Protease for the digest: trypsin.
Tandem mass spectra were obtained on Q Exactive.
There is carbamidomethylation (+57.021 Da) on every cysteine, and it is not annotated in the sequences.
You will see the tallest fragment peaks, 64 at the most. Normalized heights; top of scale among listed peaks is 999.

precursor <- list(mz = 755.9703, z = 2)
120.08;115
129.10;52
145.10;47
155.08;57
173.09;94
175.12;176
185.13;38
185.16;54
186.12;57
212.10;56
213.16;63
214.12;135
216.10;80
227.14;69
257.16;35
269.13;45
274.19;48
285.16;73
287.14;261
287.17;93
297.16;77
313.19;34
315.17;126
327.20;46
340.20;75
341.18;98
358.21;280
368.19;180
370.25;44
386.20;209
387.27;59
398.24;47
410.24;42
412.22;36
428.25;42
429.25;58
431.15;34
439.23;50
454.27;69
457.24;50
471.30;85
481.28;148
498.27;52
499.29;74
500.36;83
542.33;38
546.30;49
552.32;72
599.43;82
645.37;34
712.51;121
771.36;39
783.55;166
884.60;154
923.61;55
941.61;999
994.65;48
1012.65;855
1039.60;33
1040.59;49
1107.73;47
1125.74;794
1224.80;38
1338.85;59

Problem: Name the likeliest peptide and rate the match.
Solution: ATGGVLAGTALVLLVR [confident, 99%]

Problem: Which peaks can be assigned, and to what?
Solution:
145.10	a2
155.08	b2-H2O
173.09	b2
175.12	y1
185.13	int LA
185.16	int VL-CO
212.10	b3-H2O
213.16	int VL
214.12	int GGV
216.10	int TGG
257.16	y2-NH3
269.13	b4-H2O
274.19	y2
287.14	b4
315.17	int TGGV
327.20	int GGVL
358.21	a5
368.19	b5-H2O
370.25	y3-NH3
386.20	b5
387.27	y3
471.30	a6
481.28	b6-H2O
499.29	b6
500.36	y4
552.32	b7-H2O
599.43	y5
712.51	y6
783.55	y7
884.60	y8
923.61	y9-H2O
941.61	y9
994.65	y10-H2O
1012.65	y10
1107.73	y11-H2O
1125.74	y11
1224.80	y12
1338.85	y14

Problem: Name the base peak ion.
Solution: The peak at m/z 941.61 is y9: the last 9 residues (GTALVLLVR), charge 1+.